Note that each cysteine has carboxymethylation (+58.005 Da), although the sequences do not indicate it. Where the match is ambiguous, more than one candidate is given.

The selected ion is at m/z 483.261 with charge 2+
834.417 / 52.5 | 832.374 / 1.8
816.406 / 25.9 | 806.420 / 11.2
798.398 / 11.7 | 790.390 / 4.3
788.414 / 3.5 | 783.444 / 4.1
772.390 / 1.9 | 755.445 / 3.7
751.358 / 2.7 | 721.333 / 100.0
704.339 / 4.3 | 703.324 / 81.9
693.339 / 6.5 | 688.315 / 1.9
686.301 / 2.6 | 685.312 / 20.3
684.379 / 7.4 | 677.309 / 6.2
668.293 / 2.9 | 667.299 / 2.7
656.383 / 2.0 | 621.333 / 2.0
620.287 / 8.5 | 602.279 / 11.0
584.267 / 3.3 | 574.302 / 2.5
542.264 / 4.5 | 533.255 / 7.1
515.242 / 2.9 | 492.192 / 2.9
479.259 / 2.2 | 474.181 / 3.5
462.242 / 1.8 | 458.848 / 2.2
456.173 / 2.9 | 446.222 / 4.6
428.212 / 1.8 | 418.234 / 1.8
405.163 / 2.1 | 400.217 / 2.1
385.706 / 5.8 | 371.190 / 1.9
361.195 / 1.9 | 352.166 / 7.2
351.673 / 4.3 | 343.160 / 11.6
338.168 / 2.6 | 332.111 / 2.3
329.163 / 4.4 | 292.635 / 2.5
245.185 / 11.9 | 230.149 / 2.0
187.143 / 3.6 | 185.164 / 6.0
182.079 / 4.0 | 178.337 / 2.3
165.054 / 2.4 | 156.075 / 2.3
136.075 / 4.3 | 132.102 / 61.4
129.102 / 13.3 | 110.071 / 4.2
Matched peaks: y1 +L (132.10), y2 +I (245.19), b2 +KT (230.15), b4 +SE (446.22), b5 +S (533.26), b6 +S (620.29), b7 +T (721.33), b8 +I (834.42), b4-H2O (428.21), b5-H2O (515.24), b6-H2O (602.28), b7-H2O (703.32), b7-H2O^2 (352.17), b8-H2O (816.41), a7 (693.34), a8 (806.42), internal-TSES (405.16)
Sequence: KTSESSTIL, probability 99%
PTMs: none
Formula: C40H72N10O17
Share of listed intensity explained: 67%
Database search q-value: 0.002
Residues the ladder does not order: K1-T2, S3-E4

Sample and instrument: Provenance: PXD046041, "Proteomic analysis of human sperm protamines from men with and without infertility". The specimen is from Homo sapiens. The study assesses protamine isoforms and post-translational modifications in human sperm to find how they differ in infertile men with reduced sperm motility or low sperm count. Sperm from fertile normozoospermic men, infertile asthenozoospermic men and infertile oligoasthenoteratozoospermic men were analysed by top-down and bottom-up LC-MS. These bottom-up runs digest gel-isolated protamine bands with trypsin, chymotrypsin or elastase. Recorded for this sample: material: sperm; extract: acid-extracted protamines, gel bands of protamine 1 and 2. The digestion used chymotrypsin. The spectra were recorded on Orbitrap Fusion Lumos.